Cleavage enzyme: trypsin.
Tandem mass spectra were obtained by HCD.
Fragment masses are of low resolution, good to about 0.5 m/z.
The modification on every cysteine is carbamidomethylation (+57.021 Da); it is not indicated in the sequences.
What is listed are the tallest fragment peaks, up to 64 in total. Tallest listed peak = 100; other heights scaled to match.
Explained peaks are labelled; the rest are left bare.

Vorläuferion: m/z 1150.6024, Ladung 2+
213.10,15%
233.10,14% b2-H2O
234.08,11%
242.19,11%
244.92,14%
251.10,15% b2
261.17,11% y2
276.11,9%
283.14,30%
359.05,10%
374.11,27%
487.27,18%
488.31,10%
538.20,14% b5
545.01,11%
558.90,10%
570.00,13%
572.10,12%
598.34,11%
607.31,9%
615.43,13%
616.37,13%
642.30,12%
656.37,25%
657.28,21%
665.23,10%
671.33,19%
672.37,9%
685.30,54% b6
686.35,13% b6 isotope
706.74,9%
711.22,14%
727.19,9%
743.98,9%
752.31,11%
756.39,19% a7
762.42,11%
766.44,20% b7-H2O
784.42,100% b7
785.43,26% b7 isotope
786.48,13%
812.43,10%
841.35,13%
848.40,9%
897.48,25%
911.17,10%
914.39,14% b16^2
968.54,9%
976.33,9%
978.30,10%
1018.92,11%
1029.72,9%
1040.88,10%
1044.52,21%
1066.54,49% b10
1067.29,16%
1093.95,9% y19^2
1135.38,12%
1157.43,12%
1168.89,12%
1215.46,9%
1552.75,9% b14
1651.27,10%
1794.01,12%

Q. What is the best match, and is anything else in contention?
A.
1) LHTDAFVPGQPFELQFLVLE (prob. 99%)

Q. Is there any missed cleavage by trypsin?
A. Count: 0.

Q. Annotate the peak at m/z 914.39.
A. The ion b16^2 gives the peak at m/z 914.39; it corresponds to the first 16 residues (LHTDAFVPGQPFELQF), charge 2+.

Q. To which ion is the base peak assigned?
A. It is b7 at m/z 784.42: the first 7 residues (LHTDAFV), charge 1+.

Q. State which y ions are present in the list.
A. y2 and y19.